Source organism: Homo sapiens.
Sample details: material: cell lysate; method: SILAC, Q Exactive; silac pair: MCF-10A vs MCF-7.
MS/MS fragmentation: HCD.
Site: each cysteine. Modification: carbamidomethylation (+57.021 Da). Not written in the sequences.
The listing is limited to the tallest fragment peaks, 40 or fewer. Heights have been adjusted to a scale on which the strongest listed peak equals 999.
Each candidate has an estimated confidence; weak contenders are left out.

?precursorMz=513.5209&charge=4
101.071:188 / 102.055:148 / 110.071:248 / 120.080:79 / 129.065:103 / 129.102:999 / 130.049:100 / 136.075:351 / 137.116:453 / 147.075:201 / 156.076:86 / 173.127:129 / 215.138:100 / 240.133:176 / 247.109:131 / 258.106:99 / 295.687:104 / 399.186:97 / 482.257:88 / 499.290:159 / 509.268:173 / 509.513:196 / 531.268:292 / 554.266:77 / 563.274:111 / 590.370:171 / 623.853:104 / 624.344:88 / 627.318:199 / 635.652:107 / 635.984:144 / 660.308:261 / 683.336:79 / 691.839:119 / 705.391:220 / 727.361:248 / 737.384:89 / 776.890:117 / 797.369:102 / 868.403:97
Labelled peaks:
  531.268 y5+
  660.308 y6+
  727.361 y13++
  110.071 Imm-H
  627.318 y11++
  101.071 Imm-Q
  240.133 b2-NH3+
  509.268 p-NH3++++
  499.290 b4+
  102.055 Imm-E
  247.109 y2+
  691.839 y12++
  776.890 y14++
  563.274 y10++
  129.065 int GA
  797.369 y7+
  258.106 int QE
  399.186 y7++
  868.403 y8+
  482.257 b4-NH3+
  120.080 b2-H2O++
  683.336 y12-NH3++
  554.266 y10-H2O++
Leading candidate: KQEIVAEKEKAHEGARPM, probability 99%
Theoretical neutral mass: 2050.0630 Da | Bonds covered: 10 of 17 | Protein: Coronin-1C (CORO1C, Q9ULV4) | Position in protein: 205-222 | Organism: Homo sapiens | Residues whose order the peaks leave open: K1-I4, E9-K10, G14-R16, P17-M18